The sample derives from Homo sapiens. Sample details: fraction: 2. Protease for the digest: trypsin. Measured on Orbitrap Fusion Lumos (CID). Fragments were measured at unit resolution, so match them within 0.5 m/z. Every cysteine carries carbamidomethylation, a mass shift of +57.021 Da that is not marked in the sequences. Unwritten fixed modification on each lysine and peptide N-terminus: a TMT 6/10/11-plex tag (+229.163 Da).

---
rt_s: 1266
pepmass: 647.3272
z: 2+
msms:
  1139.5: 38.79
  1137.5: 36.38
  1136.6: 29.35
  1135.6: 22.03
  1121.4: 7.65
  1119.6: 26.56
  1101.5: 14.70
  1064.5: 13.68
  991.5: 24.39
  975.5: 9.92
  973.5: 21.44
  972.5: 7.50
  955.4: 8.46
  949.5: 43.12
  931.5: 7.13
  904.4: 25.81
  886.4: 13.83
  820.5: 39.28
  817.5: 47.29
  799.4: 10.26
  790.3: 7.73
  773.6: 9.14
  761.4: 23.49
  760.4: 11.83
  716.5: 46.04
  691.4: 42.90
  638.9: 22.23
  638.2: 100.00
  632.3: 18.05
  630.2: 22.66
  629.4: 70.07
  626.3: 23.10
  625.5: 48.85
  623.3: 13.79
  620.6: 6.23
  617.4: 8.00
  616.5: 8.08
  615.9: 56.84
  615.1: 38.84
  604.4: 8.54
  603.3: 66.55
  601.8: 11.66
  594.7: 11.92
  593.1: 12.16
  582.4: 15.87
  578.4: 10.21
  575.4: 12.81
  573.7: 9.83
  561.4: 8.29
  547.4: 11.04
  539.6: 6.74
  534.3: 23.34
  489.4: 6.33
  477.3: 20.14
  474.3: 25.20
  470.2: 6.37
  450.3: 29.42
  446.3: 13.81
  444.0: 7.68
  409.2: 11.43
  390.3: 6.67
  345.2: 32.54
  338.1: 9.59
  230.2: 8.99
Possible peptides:
1) DEELTSSQR (99%)
Mods: only the fixed ones
Error: -1.0 ppm
Backbone bonds with an ion: 8 of 8
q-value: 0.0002
Organism: Homo sapiens
Precursor neutral mass: 1292.640 Da
Assigned peaks:
b1 345.2
y3 390.3
a2 446.3
b2 474.3
y4 477.3
a3 575.4
y5 578.4
b3 603.3
b3 M+1 604.4
precursor-H2O 2+ 638.2
y6 691.4
b4 716.5
b5-H2O 799.4
b5 817.5
y7 820.5
b6-H2O 886.4
b6 904.4
y8-H2O 931.5
y8 949.5
b7-H2O 973.5
b7 991.5
b8-H2O 1101.5
b8 1119.6